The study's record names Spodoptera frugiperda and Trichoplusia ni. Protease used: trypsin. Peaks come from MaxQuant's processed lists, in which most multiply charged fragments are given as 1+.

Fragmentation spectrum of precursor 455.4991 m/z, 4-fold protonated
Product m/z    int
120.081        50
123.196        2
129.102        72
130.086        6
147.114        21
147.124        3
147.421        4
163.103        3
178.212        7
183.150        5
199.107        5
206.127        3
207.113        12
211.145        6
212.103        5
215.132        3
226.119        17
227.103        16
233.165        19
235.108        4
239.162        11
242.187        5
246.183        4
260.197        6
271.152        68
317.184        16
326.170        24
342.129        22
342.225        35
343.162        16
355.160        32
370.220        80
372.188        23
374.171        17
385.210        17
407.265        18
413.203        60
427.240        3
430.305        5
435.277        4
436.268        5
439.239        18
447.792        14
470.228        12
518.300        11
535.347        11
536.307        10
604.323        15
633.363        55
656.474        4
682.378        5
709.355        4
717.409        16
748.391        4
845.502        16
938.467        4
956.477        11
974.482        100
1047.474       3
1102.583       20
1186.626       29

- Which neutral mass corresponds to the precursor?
  Taking the proton mass 1.00728 off the m/z and then multiplying by 4 gives 1817.967 Da.

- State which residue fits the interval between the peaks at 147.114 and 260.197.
  The two peaks differ by 113.083; this matches leucine or isoleucine (L/I), residue mass 113.084.

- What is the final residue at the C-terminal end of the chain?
  K, lysine.

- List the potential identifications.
  RNVSFIKPEDPEFLK
Assignment confidence: 99%
Also possible: none

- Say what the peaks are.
    120.081 imm F
  129.102 y1-H2O
  130.086 y1-NH3
  147.114 y1
  199.107 internal PE-CO
  207.113 internal SF-CO
  227.103 internal PE
  235.108 internal SF
  242.187 y2-H2O
  260.197 y2
  271.152 b2
  317.184 y5++
  342.129 internal PED
  342.225 a3
  370.220 b3
  374.171 internal PEF
  407.265 y3
  439.239 b4-H2O
  470.228 internal KPED
  518.300 y4-H2O
  536.307 y4
  604.323 b5
  633.363 y5
  717.409 b6
  748.391 y6
  845.502 b7
  956.477 y8-H2O
  974.482 y8
  1102.583 y9
  1186.626 b10

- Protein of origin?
  SFRICE_013700 (SFRICE_013700, A0A2H1WFM8, Spodoptera frugiperda), residues 5 to 19 (not unique: other genes encoding it, 1).

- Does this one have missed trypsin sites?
  1 found, after R1.